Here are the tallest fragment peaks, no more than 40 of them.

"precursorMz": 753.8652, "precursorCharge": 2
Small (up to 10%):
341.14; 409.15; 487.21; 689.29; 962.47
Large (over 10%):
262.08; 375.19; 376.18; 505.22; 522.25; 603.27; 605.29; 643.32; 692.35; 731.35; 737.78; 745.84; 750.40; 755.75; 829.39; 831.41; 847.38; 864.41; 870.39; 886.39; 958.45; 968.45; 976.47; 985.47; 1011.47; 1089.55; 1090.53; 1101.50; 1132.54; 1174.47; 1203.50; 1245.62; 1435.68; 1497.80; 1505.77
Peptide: GVPNEFNGAVFINE
Estimated confidence: 90%
Theoretical neutral mass: 1505.7151 Da; Precursor mass error: +0.5 ppm; Share of listed intensity explained: 40%; Measured neutral mass: 1505.716 Da; Specificity: one end was not made by the enzyme; Order not shown by the fragments: G1-G8, N13-E14
Explained peaks: 985.47 is b10 | 1132.54 is b11 | 522.25 is y4 | 1245.62 is b12 | 886.39 is b9 | 375.19 is y3 | 968.45 is b10-17 | 505.22 is y4-17 | 692.35 is y6 | 731.35 is y7-18

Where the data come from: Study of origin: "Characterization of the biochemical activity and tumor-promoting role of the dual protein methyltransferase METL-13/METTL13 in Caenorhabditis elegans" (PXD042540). The sample was obtained from Caenorhabditis elegans. Digestion protease: Glu-C.